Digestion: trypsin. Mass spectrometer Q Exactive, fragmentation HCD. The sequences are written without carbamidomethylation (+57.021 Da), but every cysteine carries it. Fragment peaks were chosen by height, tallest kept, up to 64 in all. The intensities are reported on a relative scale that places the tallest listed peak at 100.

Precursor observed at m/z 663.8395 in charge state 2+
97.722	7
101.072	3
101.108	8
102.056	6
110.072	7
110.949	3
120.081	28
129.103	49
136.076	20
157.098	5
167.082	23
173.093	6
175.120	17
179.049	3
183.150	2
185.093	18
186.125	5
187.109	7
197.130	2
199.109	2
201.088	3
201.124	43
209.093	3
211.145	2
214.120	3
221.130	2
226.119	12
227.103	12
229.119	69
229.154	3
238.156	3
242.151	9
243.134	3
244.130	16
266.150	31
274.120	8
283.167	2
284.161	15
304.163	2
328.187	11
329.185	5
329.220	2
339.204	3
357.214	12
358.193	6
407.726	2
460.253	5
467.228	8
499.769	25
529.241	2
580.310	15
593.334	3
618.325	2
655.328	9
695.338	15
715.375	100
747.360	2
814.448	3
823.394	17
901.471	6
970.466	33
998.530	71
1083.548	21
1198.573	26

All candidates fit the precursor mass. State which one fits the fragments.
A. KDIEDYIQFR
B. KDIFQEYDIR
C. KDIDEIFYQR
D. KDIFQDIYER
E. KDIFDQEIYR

D - KDIFQDIYER.

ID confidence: 99%
Annotated peaks: 970.47 is y7, 120.08 is imm(F), 1198.57 is y9, 1083.55 is y8, 136.08 is imm(Y), 175.12 is y1, 823.39 is y6, 244.13 is b2, 580.31 is y4, 695.34 is y5, 227.10 is b2-NH3, 226.12 is b2-H2O, 357.21 is b3, 655.33 is precursor-NH3^2+, 467.23 is y3, 101.11 is a1, 102.06 is imm(E), 101.07 is imm(Q), 339.20 is b3-H2O, 304.16 is y2, 329.22 is a3, 747.36 is b6